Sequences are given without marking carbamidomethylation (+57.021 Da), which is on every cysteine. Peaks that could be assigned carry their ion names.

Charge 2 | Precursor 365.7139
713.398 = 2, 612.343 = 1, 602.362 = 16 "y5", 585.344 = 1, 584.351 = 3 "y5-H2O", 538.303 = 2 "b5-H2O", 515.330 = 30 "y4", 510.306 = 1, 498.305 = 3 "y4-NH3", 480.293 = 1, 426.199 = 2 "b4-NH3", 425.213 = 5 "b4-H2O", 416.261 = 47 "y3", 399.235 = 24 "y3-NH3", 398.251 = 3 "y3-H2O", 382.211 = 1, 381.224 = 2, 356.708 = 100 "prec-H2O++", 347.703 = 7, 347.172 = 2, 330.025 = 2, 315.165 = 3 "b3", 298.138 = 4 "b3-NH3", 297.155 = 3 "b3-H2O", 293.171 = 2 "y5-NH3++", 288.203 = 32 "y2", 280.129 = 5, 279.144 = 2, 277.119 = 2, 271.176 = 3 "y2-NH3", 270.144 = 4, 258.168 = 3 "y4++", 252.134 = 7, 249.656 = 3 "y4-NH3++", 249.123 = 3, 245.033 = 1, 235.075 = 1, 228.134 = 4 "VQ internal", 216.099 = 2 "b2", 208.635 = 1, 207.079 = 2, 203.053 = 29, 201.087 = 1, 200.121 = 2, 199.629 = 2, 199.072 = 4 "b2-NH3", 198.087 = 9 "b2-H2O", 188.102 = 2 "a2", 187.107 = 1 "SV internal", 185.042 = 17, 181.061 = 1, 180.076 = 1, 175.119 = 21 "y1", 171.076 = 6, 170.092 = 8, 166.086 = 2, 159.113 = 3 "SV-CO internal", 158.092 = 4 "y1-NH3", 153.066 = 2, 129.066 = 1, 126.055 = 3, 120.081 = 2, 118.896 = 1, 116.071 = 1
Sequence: QSVQLR (prob. 0.98)
Modified residues: none
Formula: C30H55N11O10
Monoisotopic mass: 729.4133 Da
Mass error: -0.1 ppm
Share of listed intensity explained: 73%
Bonds covered: 5 of 5
Observed mass: 729.413 Da
Order not shown by the fragments: none

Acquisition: The sample was prepared from Homo sapiens. The digestion used trypsin. Tandem mass spectra were obtained by HCD.